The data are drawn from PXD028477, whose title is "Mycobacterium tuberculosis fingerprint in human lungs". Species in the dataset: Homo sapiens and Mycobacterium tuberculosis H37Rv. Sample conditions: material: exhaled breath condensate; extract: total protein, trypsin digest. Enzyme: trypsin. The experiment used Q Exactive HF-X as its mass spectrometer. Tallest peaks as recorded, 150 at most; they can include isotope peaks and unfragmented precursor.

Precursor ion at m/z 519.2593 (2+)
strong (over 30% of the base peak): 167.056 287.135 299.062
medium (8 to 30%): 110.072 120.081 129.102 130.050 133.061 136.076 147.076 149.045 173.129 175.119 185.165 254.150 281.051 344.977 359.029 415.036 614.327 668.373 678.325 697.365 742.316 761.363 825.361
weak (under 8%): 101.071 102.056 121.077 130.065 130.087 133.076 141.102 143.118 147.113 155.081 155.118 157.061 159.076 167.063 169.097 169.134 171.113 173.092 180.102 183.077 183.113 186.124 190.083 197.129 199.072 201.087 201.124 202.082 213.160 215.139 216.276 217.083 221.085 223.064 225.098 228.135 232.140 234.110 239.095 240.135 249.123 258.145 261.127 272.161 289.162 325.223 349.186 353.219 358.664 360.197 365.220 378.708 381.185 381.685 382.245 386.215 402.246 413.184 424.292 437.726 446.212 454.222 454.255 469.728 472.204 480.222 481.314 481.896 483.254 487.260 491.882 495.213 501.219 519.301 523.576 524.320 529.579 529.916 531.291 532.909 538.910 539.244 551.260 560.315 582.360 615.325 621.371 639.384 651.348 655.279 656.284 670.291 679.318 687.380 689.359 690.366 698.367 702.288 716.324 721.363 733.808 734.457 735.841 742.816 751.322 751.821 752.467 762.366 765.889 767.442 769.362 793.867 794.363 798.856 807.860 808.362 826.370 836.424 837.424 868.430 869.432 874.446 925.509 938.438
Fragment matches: 175.119 (y1), 289.162 (y2), 402.246 (y3), 531.291 (y4), 678.325 (y5), 825.361 (y6), 413.184 (y6 2+), 938.438 (y7), 469.728 (y7 2+), 213.160 (b2), 360.197 (b3), 614.327 (y5-CH4SO), 761.363 (y6-CH4SO), 381.185 (y6-CH4SO 2+), 874.446 (y7-CH4SO), 437.726 (y7-CH4SO 2+), 185.165 (a2), 487.260 (prec-CH4SO 2+), 102.056 (E immonium), 381.685 (y6-CH4SO 2+ M+1), 615.325 (y5-CH4SO M+1), 762.366 (y6-CH4SO M+1), 826.370 (y6 M+1)
Candidate: VLM[+15.9949]M[+15.9949]ELNR
Estimated confidence: 0.90
Modified residues: oxidation on M3 and oxidation on M4 | Chemical formula: C42H76N12O14S2 | Observed mass: 1036.504 Da